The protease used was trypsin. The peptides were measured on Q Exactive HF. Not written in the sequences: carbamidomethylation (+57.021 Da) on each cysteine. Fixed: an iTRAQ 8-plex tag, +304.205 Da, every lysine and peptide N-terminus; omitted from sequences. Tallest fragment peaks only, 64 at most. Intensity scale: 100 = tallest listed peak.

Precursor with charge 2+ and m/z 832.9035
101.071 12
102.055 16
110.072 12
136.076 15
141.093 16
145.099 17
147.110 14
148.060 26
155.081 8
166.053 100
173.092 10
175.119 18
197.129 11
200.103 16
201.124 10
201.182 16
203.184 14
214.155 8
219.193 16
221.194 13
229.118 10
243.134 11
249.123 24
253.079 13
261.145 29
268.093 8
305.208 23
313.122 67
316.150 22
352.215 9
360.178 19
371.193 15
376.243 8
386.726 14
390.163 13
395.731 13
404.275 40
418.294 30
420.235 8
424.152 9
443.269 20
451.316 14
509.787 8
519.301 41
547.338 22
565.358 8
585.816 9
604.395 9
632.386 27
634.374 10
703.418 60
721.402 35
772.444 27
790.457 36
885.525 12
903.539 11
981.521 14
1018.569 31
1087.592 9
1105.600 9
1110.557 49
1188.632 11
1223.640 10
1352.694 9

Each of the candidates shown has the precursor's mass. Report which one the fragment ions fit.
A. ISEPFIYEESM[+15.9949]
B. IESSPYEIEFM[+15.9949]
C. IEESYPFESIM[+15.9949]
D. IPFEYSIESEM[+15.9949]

B, IESSPYEIEFM[+15.9949]. b and y ion matches: 3 for A, 10 for B, 3 for C and 2 for D.

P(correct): 0.99
Ions assigned: 102.055: imm. E | 136.076: imm. Y | 166.053: y1 | 249.123: y2-CH4SO | 313.122: y2 | 390.163: int. PYE | 418.294: b1 | 424.152: y3-H2O | 547.338: b2 | 634.374: b3 | 721.402: b4 | 981.521: b6 | 1110.557: b7 | 1223.640: b8 | 1352.694: b9